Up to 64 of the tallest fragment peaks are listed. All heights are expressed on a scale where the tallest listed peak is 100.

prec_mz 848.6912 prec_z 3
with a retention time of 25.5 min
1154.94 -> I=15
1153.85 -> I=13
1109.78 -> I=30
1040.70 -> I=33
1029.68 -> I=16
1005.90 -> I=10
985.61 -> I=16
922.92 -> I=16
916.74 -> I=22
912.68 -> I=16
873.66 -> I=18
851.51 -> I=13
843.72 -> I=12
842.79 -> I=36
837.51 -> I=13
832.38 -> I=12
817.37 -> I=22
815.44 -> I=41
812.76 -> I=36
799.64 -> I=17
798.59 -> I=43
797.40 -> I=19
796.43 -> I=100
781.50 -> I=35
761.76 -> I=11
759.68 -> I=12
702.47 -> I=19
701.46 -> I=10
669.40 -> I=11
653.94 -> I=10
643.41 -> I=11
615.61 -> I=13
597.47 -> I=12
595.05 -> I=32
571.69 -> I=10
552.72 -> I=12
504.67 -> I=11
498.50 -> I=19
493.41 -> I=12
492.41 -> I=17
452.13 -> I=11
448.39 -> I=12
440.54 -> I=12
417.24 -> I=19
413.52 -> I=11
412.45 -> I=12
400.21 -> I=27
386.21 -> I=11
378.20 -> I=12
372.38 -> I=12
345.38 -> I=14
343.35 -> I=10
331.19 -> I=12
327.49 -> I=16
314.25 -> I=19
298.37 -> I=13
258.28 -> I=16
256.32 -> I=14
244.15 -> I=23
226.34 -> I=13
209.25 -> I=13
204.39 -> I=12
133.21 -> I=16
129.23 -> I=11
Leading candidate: TGPAC(+57.02)SQDVDEC(+57.02)ALGANPC(+57.02)EHAGK
Confidence in the match: confident
Elemental formula: C100H158N32O40S3
Calculated monoisotopic mass: 2543.0475 Da
Mass error: +1.7 ppm
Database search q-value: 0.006
Measured neutral mass: 2543.052 Da
Cleavage: one end was not made by the enzyme
Residues whose order the peaks leave open: T1-G2, S6-Q7, D8-V9, D10-A13, C19-E20, H21-A22, G23-K24
Annotated peaks: 204.39 = y2, 412.45 = y4, 701.46 = y6, 798.59 = y7, 912.68 = y8, 492.41 = y9++, 1040.70 = y10, 1153.85 = y11, 1029.68 = y19++, 1109.78 = y20++, 796.43 = y22+++, 256.32 = b3, 327.49 = b4, 702.47 = b7, 916.74 = b9, 781.50 = b15++, 842.79 = precursor-H2O+++, 799.64 = y7 isotope

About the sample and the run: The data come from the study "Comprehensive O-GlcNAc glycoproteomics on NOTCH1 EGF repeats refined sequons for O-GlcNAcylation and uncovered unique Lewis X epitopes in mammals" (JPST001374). Sampled organism(s): Mus musculus. The sample: genotype: EOGT and FUT2 overexpression. The peptides come from proteins digested with trypsin. Spectra from Orbitrap Fusion, fragmentation method HCD. MS2 resolution: low (0.5 m/z tolerance).